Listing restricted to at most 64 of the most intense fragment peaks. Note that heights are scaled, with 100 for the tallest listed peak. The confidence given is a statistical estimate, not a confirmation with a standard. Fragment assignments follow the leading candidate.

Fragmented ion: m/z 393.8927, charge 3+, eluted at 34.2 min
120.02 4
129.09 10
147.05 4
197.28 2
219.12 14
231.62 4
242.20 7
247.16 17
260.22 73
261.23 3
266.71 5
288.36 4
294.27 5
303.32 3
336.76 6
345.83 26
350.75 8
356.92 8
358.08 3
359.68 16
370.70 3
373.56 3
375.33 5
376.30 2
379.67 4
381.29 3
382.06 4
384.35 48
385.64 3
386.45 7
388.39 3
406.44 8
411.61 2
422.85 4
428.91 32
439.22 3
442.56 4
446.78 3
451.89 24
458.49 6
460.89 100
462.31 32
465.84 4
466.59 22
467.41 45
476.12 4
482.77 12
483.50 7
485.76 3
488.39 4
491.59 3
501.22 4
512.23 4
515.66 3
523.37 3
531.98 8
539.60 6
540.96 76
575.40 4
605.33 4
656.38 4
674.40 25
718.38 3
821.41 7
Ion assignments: 147.05 [y1+ +K]; 260.22 [y2+ +I]; 462.31 [y4+ +SD]; 575.40 [y5+ +L]; 288.36 [y5++]; 467.41 [y8++ +KET]; 540.96 [y9++ +F]; 247.16 [b2+ +VF]; 605.33 [b5+ +KET]; 303.32 [b5++]; 718.38 [b6+ +L]; 359.68 [b6++]; 460.89 [b8++ +SD]; 129.09 [y1-H2O+]; 531.98 [y9-H2O++]; 350.75 [b6-H2O++]; 451.89 [b8-H2O++]; 219.12 [a2+]; 120.02 [immonium F]
What it could be:
1. VFKETLSDIK (99%)
Modifications: none; Elemental formula: C54H90N12O17; Theoretical neutral mass: 1178.6547 Da; Matched intensity: 57%; Bonds covered: 6 of 9; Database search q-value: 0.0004

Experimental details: This one is from Magallana gigas. Sample details: material: gill mitochondria. Digestion of the proteins employed trypsin. MS2 fragmentation method: CID. MS2 resolution: low (0.5 m/z tolerance).